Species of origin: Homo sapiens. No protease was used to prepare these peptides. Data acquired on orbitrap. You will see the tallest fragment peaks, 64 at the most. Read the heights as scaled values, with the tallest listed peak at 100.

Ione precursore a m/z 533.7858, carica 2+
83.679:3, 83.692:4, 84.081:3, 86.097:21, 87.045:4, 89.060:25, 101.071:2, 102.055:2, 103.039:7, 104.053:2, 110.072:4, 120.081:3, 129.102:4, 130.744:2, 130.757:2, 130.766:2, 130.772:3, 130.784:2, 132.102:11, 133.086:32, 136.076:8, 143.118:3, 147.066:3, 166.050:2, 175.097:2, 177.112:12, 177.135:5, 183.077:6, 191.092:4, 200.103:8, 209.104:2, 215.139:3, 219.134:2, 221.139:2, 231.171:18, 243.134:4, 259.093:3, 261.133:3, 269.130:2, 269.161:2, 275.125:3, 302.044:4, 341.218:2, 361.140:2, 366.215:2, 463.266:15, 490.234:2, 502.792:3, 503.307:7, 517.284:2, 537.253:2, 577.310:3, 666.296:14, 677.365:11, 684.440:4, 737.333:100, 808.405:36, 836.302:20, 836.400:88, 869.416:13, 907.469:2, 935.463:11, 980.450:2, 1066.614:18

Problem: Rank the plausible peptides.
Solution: RHQDEAVVL
Confidence: firm
Alternative assignments: -

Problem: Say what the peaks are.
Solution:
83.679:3 [unassigned], 83.692:4 [unassigned], 84.081:3 [unassigned], 86.097:21 [Imm-L/I], 87.045:4 [unassigned], 89.060:25 [unassigned], 101.071:2 [Imm-Q], 102.055:2 [Imm-E], 103.039:7 [unassigned], 104.053:2 [unassigned], 110.072:4 [Imm-H], 120.081:3 [unassigned], 129.102:4 [unassigned], 130.744:2 [unassigned], 130.757:2 [unassigned], 130.766:2 [unassigned], 130.772:3 [unassigned], 130.784:2 [unassigned], 132.102:11 [y1], 133.086:32 [unassigned], 136.076:8 [unassigned], 143.118:3 [unassigned], 147.066:3 [unassigned], 166.050:2 [unassigned], 175.097:2 [unassigned], 177.112:12 [unassigned], 177.135:5 [unassigned], 183.077:6 [unassigned], 191.092:4 [unassigned], 200.103:8 [unassigned], 209.104:2 [unassigned], 215.139:3 [unassigned], 219.134:2 [unassigned], 221.139:2 [unassigned], 231.171:18 [y2], 243.134:4 [unassigned], 259.093:3 [unassigned], 261.133:3 [unassigned], 269.130:2 [b4^2], 269.161:2 [unassigned], 275.125:3 [unassigned], 302.044:4 [unassigned], 341.218:2 [unassigned], 361.140:2 [unassigned], 366.215:2 [unassigned], 463.266:15 [unassigned], 490.234:2 [unassigned], 502.792:3 [unassigned], 503.307:7 [unassigned], 517.284:2 [unassigned], 537.253:2 [b4], 577.310:3 [unassigned], 666.296:14 [b5], 677.365:11 [unassigned], 684.440:4 [unassigned], 737.333:100 [b6], 808.405:36 [a7], 836.302:20 [unassigned], 836.400:88 [b7], 869.416:13 [unassigned], 907.469:2 [a8], 935.463:11 [b8], 980.450:2 [unassigned], 1066.614:18 [unassigned]